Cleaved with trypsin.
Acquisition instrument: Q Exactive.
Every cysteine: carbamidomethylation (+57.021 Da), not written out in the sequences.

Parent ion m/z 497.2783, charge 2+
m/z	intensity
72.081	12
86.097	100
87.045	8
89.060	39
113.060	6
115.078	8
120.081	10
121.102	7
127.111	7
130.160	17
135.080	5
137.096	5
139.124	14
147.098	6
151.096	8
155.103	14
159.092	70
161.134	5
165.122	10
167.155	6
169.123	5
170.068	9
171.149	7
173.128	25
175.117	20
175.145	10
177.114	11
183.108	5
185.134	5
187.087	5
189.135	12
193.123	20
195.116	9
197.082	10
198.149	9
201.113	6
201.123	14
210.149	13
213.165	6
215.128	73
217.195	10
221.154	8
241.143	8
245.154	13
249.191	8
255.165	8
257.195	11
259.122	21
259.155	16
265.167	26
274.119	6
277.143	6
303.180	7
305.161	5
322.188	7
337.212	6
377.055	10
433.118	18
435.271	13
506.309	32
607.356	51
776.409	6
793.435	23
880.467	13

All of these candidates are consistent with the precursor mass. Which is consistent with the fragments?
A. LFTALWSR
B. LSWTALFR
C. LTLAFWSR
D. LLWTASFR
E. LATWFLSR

B, which is LSWTALFR.

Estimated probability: 99%
Peak labels: [(86.097, "immonium L/I"), (159.092, "immonium W"), (607.356, "y5"), (506.309, "y4"), (173.128, "a2"), (793.435, "y6"), (175.117, "y1"), (201.123, "b2"), (435.271, "y3"), (880.467, "y7"), (120.081, "immonium F"), (322.188, "y2"), (274.119, "internal SW"), (776.409, "y6-NH3"), (305.161, "y2-NH3")]